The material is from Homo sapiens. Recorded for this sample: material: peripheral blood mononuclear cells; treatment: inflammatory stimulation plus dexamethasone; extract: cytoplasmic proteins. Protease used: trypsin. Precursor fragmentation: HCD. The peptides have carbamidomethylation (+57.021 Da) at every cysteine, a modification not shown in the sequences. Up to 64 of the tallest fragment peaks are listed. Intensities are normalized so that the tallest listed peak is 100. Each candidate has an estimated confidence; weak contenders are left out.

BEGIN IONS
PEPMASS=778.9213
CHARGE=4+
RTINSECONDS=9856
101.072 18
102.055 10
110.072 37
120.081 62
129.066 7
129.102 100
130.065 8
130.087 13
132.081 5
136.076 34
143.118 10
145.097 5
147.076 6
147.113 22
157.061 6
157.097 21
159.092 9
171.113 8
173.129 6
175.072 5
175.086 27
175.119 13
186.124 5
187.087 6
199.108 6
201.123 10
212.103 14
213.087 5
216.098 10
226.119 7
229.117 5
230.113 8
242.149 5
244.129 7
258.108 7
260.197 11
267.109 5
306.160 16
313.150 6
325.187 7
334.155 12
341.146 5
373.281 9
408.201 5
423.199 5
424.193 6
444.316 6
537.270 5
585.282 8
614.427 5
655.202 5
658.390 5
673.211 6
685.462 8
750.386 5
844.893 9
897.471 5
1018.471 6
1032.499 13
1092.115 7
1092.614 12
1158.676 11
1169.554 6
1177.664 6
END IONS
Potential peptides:
1. GVSSQETAGIGASAHLVNFKGTDTVAGLALIK	90%
Modified residues: none; Calculated mass: 3111.6564 Da; Source protein: Nicotinamide phosphoribosyltransferase (NAMPT, P43490); Residues: 197-228; Protein's organism: Homo sapiens; Measured neutral mass: 3111.656 Da; Order not shown by the fragments: G1-V2, S4-I10, G11-K20, G21-V25, G27-L28
Ion assignments:
129.102: a_2
120.081: immonium F
110.072: immonium H
147.113: y_1
157.097: b_2
101.072: immonium Q
212.103: internal TAG-18
130.087: y_1-17
1092.614: y_22(2+)+i
1158.676: y_12
260.197: y_2
216.098: internal SQ
102.055: immonium E
201.123: internal TV
143.118: internal GI-28
373.281: y_3
685.462: y_7
230.113: internal TAG
171.113: internal GI
244.129: b_3
129.066: internal AG
1092.115: y_22(2+)
226.119: b_3-18
258.108: internal QE
173.129: internal TV-28
444.316: y_4
147.076: internal SS-28
313.150: b_4-18
157.061: internal SS-18
614.427: y_6
186.124: internal KG
175.072: internal SS
242.149: internal AGI